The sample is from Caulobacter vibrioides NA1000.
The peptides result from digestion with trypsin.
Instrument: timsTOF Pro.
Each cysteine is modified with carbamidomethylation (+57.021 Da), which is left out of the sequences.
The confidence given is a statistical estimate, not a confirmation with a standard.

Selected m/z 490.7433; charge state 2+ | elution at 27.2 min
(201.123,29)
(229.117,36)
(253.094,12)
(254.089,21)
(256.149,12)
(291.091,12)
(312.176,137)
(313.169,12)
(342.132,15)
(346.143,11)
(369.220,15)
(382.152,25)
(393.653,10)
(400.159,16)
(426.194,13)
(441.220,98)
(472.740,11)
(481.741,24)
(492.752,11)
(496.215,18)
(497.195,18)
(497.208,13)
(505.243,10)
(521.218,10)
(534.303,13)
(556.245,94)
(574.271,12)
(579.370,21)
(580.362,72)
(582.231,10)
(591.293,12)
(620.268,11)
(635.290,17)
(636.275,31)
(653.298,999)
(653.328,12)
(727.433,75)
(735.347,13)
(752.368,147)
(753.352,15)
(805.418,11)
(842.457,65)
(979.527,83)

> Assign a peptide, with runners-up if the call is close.
EVVPDEHR
Confidence: 0.99

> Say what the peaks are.
a2	201.123
b2	229.117
y2	312.176
y3	441.220
precursor-18^2	481.741
y4	556.245
y5-18	635.290
y5-17	636.275
y5	653.298
y6	752.368

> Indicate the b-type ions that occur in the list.
b2.

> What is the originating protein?
Uncharacterized protein (CCNA_02395, A0A0H3C9P1), residues 40 to 47.

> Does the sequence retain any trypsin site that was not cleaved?
Missed cleavages: none.

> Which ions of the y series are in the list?
y2, y3, y4, y5 and y6.